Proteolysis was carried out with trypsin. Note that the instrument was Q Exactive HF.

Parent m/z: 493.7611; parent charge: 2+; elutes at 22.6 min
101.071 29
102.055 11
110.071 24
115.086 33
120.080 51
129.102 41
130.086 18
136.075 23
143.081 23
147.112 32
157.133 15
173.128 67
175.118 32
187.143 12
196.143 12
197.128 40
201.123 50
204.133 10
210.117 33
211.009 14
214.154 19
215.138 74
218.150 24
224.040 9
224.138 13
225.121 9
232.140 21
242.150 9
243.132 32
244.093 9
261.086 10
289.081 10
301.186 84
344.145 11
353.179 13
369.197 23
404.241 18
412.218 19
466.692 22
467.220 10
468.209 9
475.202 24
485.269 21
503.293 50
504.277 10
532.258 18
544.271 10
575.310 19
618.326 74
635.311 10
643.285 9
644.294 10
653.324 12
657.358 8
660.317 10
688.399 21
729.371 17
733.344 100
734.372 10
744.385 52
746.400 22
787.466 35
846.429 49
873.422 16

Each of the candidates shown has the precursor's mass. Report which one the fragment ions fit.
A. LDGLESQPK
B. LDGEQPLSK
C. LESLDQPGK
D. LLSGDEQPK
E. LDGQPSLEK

Best fit: C
How many b and y ions match? 2 for A, 2 for B, 8 for C, 2 for D and 2 for E.

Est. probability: 99%
Annotation: 301.19 [y3] | 215.14 [a2] | 744.39 [y7] | 129.10 [y1-H2O] | 147.11 [y1] | 243.13 [b2] | 101.07 [imm. Q] | 412.22 [y4-NH3] | 130.09 [y1-NH3] | 873.42 [y8] | 102.06 [imm. E] | 204.13 [y2] | 544.27 [y5] | 225.12 [b2-H2O] | 657.36 [y6]